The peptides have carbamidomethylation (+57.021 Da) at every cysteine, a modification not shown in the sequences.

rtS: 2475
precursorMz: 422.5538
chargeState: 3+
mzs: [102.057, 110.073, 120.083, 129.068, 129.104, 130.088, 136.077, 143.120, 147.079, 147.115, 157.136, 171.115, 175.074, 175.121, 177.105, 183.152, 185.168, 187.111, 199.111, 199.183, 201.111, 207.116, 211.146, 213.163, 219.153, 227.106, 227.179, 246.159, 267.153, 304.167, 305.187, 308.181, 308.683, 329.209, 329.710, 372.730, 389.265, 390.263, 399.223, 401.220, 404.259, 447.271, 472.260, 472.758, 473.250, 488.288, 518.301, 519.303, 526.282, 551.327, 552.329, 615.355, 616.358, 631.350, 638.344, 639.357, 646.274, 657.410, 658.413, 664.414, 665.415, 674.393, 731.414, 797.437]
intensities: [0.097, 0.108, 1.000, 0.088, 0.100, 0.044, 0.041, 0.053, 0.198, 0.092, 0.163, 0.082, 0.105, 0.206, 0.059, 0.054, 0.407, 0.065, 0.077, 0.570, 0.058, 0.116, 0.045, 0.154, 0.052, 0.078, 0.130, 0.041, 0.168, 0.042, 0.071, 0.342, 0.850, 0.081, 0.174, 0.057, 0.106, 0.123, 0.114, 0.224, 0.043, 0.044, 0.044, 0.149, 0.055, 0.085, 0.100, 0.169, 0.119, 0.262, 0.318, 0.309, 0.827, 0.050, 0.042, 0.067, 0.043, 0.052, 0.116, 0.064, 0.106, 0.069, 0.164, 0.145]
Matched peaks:
147.12,y1 +K
526.28,y5
797.44,y8 +GTL
399.22,y8++
472.76,y9++ +F
175.07,b2 +SS
129.10,y1-H2O
130.09,y1-NH3
187.11,y2-NH3
147.08,a2
110.07,Imm-H
120.08,Imm-F
Peptide: SSFFGTLHANGK, probability 99%
Modified residues: none; Calculated mass: 1264.6200 Da; Precursor mass error: +15.4 ppm; Intensity explained: 22%; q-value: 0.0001; Precursor neutral mass: 1264.640 Da

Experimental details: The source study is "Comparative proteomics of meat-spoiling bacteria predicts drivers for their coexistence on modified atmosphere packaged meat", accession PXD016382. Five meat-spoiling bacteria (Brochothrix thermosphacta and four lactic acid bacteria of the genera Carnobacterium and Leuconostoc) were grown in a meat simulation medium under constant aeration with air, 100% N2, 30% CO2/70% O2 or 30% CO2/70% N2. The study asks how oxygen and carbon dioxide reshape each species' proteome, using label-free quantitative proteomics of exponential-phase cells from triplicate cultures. The sample: material: bacterial cells; medium: meat simulation medium; time: exponential growth phase. enzyme=trypsin. Fragment spectra were generated by HCD and measured on Q Exactive HF-X.